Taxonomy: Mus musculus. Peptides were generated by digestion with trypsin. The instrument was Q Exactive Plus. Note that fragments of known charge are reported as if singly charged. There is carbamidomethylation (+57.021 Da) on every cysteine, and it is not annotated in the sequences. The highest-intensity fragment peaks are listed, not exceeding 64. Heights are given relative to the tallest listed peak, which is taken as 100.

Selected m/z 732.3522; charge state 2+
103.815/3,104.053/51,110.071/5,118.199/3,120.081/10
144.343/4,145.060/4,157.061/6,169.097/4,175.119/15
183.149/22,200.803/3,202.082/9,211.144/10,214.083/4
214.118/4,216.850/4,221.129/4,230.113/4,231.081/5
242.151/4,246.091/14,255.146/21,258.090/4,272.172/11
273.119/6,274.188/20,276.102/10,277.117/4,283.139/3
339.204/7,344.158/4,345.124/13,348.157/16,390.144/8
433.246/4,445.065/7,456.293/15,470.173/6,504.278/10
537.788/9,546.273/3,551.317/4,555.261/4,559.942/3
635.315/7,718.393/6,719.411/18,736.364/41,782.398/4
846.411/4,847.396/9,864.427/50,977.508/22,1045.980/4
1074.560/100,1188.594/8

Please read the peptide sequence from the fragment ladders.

The 2+ precursor ion, m/z 732.3522, has neutral mass 1462.690 Da.

y series, C-terminal end first, starting from the mass of water plus a proton (19.018):
y1 175.119: +156.101 = R
y2 274.188: +99.069 = V
y4 504.278: +230.090 = tentatively E + T, or M + V, order unknown
y5 635.315: +131.037 = M
y6 736.364: +101.049 = T
y7 864.427: +128.063 = Q
y8 977.508: +113.081 = L/I
y9 1074.560: +97.052 = P
y10 1188.594: +114.034 = N
Between the last y ion and the whole peptide (MH+): 275.10 = tentatively M(+15.99) + Q, order unknown

Reading from the N-terminal end, the b series starts at a proton (1.007):
b2 145.060: +144.053 = tentatively G + S, order unknown
b3 276.102: +131.042 = M
b4 390.144: +114.042 = N

So far the sequence reads [144.053]MNPLQTM[230.090]VR, with masses in place of the unread parts. Mass does not tell L from I, so L stands for either.

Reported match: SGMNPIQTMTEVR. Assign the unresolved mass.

SG accounts for the 144.053 gap (calc. 144.053).
TE accounts for the 230.090 gap (calc. 230.090).
Peptide mass: 1462.691 Da (calculated).

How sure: 0.99
Fragment ions: 104.053 immonium M, 145.060 b2, 175.119 y1, 183.149 internal PI-CO, 211.144 internal PI, 230.113 internal QT, 242.151 internal IQ, 246.091 internal MN, 258.090 b3-H2O, 274.188 y2, 276.102 b3, 339.204 internal PIQ, 390.144 b4, 470.173 b5-NH3, 504.278 y4, 537.788 y9 2+, 635.315 y5, 736.364 y6, 846.411 y7-H2O, 847.396 y7-NH3, 864.427 y7, 977.508 y8, 1074.560 y9, 1188.594 y10